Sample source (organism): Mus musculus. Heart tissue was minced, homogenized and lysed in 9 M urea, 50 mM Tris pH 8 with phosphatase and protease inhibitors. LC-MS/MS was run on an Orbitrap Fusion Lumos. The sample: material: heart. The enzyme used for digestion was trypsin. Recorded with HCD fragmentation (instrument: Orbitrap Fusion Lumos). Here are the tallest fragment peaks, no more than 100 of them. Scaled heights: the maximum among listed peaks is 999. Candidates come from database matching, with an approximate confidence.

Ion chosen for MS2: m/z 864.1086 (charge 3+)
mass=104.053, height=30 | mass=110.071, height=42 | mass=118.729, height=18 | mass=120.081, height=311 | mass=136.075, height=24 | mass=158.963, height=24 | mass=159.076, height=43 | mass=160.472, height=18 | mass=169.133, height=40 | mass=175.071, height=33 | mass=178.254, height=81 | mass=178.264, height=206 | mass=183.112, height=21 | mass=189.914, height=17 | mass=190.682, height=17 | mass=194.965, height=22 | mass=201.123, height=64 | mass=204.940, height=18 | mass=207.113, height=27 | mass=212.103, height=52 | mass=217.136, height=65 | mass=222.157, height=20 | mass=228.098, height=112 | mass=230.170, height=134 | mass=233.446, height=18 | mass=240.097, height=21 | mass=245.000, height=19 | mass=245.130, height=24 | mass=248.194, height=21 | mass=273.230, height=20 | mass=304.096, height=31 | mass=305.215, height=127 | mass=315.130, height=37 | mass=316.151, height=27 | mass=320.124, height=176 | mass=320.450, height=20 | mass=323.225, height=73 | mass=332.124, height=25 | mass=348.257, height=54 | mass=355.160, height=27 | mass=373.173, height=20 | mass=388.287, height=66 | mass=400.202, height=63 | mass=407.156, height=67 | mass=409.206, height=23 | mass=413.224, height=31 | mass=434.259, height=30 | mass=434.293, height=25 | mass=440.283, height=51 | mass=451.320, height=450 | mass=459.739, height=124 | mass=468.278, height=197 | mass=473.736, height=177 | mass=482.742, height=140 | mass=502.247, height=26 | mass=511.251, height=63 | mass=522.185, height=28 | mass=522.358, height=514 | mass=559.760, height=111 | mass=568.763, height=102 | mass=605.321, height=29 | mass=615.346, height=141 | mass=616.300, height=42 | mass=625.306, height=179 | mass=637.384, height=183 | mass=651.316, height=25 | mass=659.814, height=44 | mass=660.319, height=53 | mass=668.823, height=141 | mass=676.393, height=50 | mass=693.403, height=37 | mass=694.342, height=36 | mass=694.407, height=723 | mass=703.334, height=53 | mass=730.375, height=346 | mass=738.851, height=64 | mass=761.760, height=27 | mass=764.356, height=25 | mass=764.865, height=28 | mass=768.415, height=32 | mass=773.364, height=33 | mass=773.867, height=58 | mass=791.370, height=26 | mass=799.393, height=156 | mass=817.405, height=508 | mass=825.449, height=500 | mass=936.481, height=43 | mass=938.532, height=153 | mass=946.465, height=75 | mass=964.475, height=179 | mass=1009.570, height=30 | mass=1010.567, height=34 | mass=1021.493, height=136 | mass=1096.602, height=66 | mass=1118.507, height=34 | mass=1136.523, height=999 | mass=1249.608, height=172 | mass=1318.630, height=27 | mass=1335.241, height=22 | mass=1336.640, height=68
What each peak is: 451.320 y_1 | 522.358 y_2 | 637.384 y_3 | 694.407 y_4 | 825.449 y_5 | 413.224 y_5^2 | 938.532 y_6 | 1009.570 y_7 | 1096.602 y_8 | 468.278 b_1 | 615.346 b_2 | 730.375 b_3 | 817.405 b_4 | 964.475 b_5 | 1021.493 b_6 | 1136.523 b_7 | 1249.608 b_8 | 1336.640 b_9 | 434.293 y_1-NH3 | 676.393 y_4-H2O | 799.393 b_4-H2O | 946.465 b_5-H2O | 1118.507 b_7-H2O | 1318.630 b_9-H2O | 440.283 a_1 | 936.481 a_5 | 159.076 SA internal | 175.071 SS internal | 183.112 LS-H2O internal | 201.123 LS internal | 217.136 IM-CO internal | 245.130 IM internal | 304.096 MGN(deam) internal | 316.151 DLS internal | 320.124 FGD internal | 373.173 GDLS internal | 407.156 DSFG internal | 104.053 immonium M | 120.081 immonium F | 136.075 immonium Y | 305.215 tag ion | 1010.567 y_7 M+1
Best hit: (tmtpro)-YFDSFGDLSSASAIMGN(deam)AK(tmtpro) 99%
Modifications: a TMTpro tag on the N-terminus, deamidation on N17 and a TMTpro tag on K19
Calculated mass: 2589.2918 Da
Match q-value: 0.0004
Observed mass: 2589.304 Da